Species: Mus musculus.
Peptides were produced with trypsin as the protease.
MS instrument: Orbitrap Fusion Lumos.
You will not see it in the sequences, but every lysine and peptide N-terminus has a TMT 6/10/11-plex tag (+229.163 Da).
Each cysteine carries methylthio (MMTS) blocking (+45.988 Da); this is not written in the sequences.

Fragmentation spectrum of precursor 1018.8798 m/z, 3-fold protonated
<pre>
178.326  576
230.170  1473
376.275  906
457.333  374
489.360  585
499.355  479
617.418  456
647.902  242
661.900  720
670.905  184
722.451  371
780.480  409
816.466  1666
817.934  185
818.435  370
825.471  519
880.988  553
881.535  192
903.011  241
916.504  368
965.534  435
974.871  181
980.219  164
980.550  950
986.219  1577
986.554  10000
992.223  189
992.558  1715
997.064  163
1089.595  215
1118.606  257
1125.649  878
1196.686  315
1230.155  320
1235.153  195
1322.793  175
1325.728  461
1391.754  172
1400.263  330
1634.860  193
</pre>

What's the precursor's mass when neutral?
It is 3053.618 Da, since (m/z − 1.00728) × 3 gives that value.

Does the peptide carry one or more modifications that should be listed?
Yes, namely phosphorylation on S5.

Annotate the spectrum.
376.275	y1 +K
489.360	y2 +L
617.418	y3 +Q
780.480	y4 +Y
881.535	y5 +T
1125.649	y7 +PF
1196.686	y8 +A
1325.728	y9 +E
1634.860	y12 +PPD
817.934	y12++
1089.595	y15++ +GEK
499.355	b2 +LR
722.451	b5-H3PO4
965.534	b8-H3PO4
1322.793	b9-H3PO4
661.900	b9-H3PO4++
816.466	b12-H3PO4++
880.988	b13-H3PO4++
916.504	b14-H3PO4++
986.219	parent-H3PO4+++
230.170	tag ion

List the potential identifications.
LRPGS[Phospho]GGEKPPDEAPFTYQLK
Certainty: confident, 99%
Could also be: none in contention

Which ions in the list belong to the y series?
y1, y2, y3, y4, y5, y7, y8, y9, y12 and y15.

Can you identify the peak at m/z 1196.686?
The peak at m/z 1196.686 is assigned to y8, which represents the last 8 residues (APFTYQLK), charge 1+.

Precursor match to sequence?
Referenced to the computed m/z of 1018.8805, the error is -0.7 ppm.